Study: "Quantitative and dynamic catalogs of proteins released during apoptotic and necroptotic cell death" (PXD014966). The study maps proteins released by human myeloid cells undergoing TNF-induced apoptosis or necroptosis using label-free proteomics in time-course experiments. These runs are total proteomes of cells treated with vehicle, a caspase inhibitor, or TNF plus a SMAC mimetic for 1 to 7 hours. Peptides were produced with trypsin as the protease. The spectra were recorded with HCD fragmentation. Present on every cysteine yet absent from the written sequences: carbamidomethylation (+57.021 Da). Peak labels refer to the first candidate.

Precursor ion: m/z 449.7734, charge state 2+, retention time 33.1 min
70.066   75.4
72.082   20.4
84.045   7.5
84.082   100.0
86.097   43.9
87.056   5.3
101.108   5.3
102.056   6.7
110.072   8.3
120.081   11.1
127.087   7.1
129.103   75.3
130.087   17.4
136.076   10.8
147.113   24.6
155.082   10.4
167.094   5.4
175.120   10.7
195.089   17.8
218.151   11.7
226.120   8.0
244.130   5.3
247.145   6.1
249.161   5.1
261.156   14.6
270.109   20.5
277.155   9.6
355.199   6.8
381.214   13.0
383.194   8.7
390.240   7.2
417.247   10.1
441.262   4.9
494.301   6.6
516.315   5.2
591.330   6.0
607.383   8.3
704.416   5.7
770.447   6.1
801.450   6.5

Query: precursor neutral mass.
The expression (m/z − 1.00728) × 2 evaluates to 897.532 Da.

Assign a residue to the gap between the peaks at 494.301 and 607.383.
The gap is 113.082, which matches leucine or isoleucine (L/I), residue mass 113.084.

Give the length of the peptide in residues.
7 amino acid residues.

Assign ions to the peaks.
y1 +K 147.113
y2 +A 218.151
y3 +Y 381.214
y4 +I 494.301
y5 +I 607.383
y6 +Y 770.447
y1-H2O 129.103
y1-NH3 130.087
a1 101.108
parent-NH3^2+ 441.262
internal YII 390.240
imm(K-NH3) 84.082
imm(L/I) 86.097
imm(Y) 136.076

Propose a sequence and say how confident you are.
KYIIYAK
Estimated probability: 99%

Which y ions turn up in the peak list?
y1, y2, y3, y4, y5 and y6.

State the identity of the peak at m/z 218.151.
The ion y2 accounts for m/z 218.151: the last 2 residues (AK), charge 1+.

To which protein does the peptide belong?
DNA replication licensing factor MCM2 (MCM2, P49736), residues 722 to 728.